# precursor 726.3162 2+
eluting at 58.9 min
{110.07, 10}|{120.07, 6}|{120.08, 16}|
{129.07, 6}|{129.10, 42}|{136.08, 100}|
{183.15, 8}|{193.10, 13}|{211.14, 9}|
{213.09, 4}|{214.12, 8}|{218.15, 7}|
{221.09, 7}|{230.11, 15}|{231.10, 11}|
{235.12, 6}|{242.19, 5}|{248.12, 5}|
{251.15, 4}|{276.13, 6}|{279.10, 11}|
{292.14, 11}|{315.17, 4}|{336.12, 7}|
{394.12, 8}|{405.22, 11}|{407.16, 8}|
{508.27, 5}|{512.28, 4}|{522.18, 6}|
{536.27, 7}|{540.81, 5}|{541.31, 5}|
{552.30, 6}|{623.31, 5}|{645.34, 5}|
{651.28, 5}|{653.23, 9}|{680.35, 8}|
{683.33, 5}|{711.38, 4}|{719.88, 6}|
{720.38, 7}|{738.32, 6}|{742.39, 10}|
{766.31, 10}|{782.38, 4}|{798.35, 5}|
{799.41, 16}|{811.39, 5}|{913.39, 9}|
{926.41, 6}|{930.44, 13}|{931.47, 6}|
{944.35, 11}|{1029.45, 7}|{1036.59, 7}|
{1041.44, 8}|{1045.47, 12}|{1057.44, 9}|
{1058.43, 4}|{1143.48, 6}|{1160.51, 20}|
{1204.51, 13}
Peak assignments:
- 120.07: y1
- 248.12: y2
- 508.27: y4
- 645.34: y5
- 742.39: y6
- 799.41: y7
- 930.44: y8
- 1045.47: y9
- 1160.51: y10
- 129.07: b2
- 407.16: b4
- 522.18: b5
- 653.23: b6
- 944.35: b9
- 1057.44: b10
- 1204.51: b11
- 230.11: y2-18
- 231.10: y2-17
- 782.38: y7-17
- 1143.48: y10-17
- 1029.45: a10
- 193.10: GY-28 internal
- 221.09: GY internal
- 235.12: PH internal
- 251.15: HI internal
- 276.13: FQ internal
- 279.10: YD internal
- 336.12: GYD internal
- 394.12: YDD internal
- 405.22: GPHI internal
- 110.07: H immonium
- 120.08: F immonium
- 136.08: Y immonium
Candidates, best first: {"AGYDDMGPHIFQT": 0.99}
PTMs: none | Formula: C64H90N16O21S | Monoisotopic mass: 1450.6187 Da | Error: -0.6 ppm | Bond coverage: 11 of 12 | Protein's organism: Homo sapiens

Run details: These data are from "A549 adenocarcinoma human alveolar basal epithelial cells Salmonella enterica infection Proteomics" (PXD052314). Species in the dataset: Escherichia coli and Homo sapiens. Recorded for this sample: strain: A549; material: cells. The spectra come from peptides that were not subjected to protease digestion. Acquisition: HCD on Orbitrap Exploris 480.